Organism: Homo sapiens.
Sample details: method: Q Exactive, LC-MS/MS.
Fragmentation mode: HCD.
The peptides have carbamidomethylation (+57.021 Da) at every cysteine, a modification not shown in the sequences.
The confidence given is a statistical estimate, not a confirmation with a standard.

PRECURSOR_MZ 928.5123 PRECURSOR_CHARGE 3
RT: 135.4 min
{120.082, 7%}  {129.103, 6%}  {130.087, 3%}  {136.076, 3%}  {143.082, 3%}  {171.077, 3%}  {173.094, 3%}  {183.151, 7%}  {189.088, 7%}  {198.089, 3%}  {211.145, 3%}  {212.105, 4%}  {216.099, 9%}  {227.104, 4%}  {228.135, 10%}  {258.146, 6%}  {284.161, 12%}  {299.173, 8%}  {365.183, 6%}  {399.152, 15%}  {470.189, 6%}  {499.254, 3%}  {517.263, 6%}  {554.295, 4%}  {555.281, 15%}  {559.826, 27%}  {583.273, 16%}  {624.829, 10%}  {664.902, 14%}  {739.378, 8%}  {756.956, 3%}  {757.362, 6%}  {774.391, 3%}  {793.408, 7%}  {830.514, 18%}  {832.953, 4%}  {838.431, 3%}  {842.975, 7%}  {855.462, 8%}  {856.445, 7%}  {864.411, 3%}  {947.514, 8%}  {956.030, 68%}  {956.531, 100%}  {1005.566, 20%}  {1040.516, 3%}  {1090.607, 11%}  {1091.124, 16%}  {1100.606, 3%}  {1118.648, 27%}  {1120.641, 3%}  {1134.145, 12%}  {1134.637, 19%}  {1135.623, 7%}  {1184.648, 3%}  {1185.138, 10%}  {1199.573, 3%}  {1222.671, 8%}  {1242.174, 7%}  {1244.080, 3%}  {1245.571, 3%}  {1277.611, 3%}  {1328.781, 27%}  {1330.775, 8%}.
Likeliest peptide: STLNTSGLVPEGDALPIPGAHRPGVVTK [fairly confident]
Elemental formula: C122H203N35O39
Precursor error: +6.2 ppm
Bonds covered: 10 of 27
Taxon: Homo sapiens
Neutral mass: 2782.515 Da
Matched peaks:
m/z 1118.648: y11
m/z 559.826: y11^2+
m/z 1328.781: y13
m/z 664.902: y13^2+
m/z 756.956: y15^2+
m/z 842.975: y17^2+
m/z 956.030: y19^2+
m/z 1005.566: y20^2+
m/z 1090.607: y22^2+
m/z 1134.145: y23^2+
m/z 1184.648: y24^2+
m/z 189.088: b2
m/z 517.263: b5
m/z 774.391: b8
m/z 129.103: y1-H2O
m/z 130.087: y1-NH3
m/z 947.514: y19-NH3^2+
m/z 171.077: b2-H2O
m/z 284.161: b3-H2O
m/z 499.254: b5-H2O
m/z 757.362: b8-NH3
m/z 855.462: b9-H2O
m/z 856.445: b9-NH3
m/z 183.151: internal LP-CO
m/z 198.089: internal NT-H2O
m/z 211.145: internal LP
m/z 216.099: internal NT
m/z 227.104: internal PE
m/z 228.135: internal LN
m/z 258.146: internal SGL
m/z 399.152: internal PEGD
m/z 470.189: internal PEGDA
m/z 583.273: internal PEGDAL
m/z 956.531: y19^2+ M+1
m/z 1134.637: y23^2+ M+1